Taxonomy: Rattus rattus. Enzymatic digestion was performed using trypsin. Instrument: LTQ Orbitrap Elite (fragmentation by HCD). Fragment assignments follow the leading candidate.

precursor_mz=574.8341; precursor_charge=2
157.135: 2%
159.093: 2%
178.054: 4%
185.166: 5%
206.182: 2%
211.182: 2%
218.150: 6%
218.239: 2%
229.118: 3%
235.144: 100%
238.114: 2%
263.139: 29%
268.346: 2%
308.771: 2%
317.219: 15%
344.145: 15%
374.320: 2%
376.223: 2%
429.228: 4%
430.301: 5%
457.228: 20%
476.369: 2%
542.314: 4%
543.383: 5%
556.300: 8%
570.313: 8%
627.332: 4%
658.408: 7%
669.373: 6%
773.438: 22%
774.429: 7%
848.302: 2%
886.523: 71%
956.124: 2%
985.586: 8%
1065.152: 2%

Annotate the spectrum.
y2+: 218.150
y4+: 430.301
y5+: 543.383
y6+: 658.408
y7+: 773.438
y8+: 886.523
y9+: 985.586
b2+: 263.139
b3+: 376.223
a2+: 235.144
internal LD: 229.118
internal LDD: 344.145
internal LDDL: 457.228

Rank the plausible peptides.
YVLDDLVIAK
ID confidence: very high

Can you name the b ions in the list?
b2 and b3.

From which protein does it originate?
Exocyst complex component 3 (Exoc3, Q62825, Rattus norvegicus), residues 295 to 304.